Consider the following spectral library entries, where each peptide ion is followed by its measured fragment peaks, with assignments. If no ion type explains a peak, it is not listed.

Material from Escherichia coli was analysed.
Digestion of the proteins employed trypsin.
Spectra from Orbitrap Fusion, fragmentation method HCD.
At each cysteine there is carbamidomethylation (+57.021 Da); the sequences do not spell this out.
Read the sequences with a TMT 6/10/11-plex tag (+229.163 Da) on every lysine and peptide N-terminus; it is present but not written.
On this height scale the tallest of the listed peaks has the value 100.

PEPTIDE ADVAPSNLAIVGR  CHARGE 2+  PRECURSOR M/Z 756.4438
158.092 6 y1-NH3
175.118 23 y1
215.113 6 y2-NH3
232.140 9 y2
281.124 6 int PSN-H2O
299.134 12 int PSN
301.213 21 b1
314.182 7 y3-NH3
331.208 9 y3
412.218 7 int PSNL
416.240 100 b2
483.255 11 int PSNLA
487.313 7 a3
515.308 39 b3
586.345 68 b4
596.340 5 int PSNLAI
628.412 5 y6
725.429 5 y7-NH3
747.438 7 prec-H2O^2+
770.429 5 b6
829.486 4 y8
884.471 37 b7
909.516 6 y9-NH3
926.540 55 y9
997.573 40 y10
1068.593 24 b9
1096.644 62 y11
1181.675 8 b10
1211.672 22 y12
Probability correct: 0.99

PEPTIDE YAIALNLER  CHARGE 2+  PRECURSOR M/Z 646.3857
136.076 14 immonium Y
158.092 14 y1-NH3
175.119 100 y1
287.134 13 y2-NH3
365.244 23 a1
393.239 44 b1
436.281 12 a2
464.276 51 b2
514.260 12 y4-NH3
549.365 9 a3
577.360 57 b3
648.397 97 b4
715.408 26 y6
761.482 69 b5
828.491 23 y7
875.522 63 b6
899.528 59 y8
988.606 15 b7
1117.647 15 b8
Probability correct: 0.99

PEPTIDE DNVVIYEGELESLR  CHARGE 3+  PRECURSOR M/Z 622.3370
136.075 64 immonium Y
158.092 9 y1-NH3
175.118 32 y1
187.071 7 int EG
243.133 9 int EL
277.154 7 int IY
293.113 8 int YE
345.202 14 b1
375.234 18 y3
459.245 38 b2
504.276 18 y4
530.319 28 a3
558.313 94 b3
599.341 8 y5-H2O
617.359 23 y5
629.382 12 a4
657.381 100 b4
770.465 52 b5
803.423 53 y7
914.454 11 y8-H2O
932.464 39 y8
933.530 7 b6
1095.527 32 y9
1208.616 13 y10
Probability correct: 0.99

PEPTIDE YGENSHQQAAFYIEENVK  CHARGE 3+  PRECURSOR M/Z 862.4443
110.071 31 immonium H
120.080 6 immonium F
136.075 6 immonium Y
257.124 5 int QQ
271.140 4 int QAA
376.281 52 y1
393.239 6 b1
450.216 9 b6-H2O^2+
459.222 34 b6^2+
475.350 19 y2
514.740 6 b7-NH3^2+
523.251 100 b7^2+
578.274 7 b8-H2O^2+
578.770 13 b8-NH3^2+
579.303 13 b3
587.281 88 b8^2+
589.393 25 y3
614.290 11 b9-NH3^2+
622.799 78 b9^2+
649.804 11 b10-NH3^2+
658.318 50 b10^2+
665.351 7 a4
693.346 23 b4
718.435 24 y4
731.852 22 b11^2+
752.383 17 a5
762.367 11 b5-H2O
780.378 47 b5
829.467 7 y5-H2O
847.478 35 y5
889.441 13 a6
899.424 4 b6-H2O
917.437 35 b6
960.562 29 y6
1045.497 8 b7
1123.625 21 y7
1244.591 4 b9
1270.692 13 y8
1341.733 10 y9
1412.768 6 y10
Probability correct: 0.99

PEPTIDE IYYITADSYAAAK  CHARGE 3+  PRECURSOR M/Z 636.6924
136.075 76 immonium Y
145.097 5 int TA-CO
173.092 11 int TA
203.066 5 int DS
223.107 8 int SY-CO
251.102 4 int SY
288.119 17 int TAD
315.265 6 a1
343.260 15 b1
376.282 100 y1
447.319 83 y2
506.323 29 b2
518.356 95 y3
589.393 75 y4
641.391 6 a3
669.386 75 b3
752.456 12 y5
754.475 6 a4
782.470 83 b4
839.488 9 y6
865.507 21 b5-H2O
883.517 34 b5
936.544 6 b6-H2O
954.553 9 b6
1069.580 27 b7
1138.601 45 b8-H2O
1156.612 25 b8
Probability correct: 0.99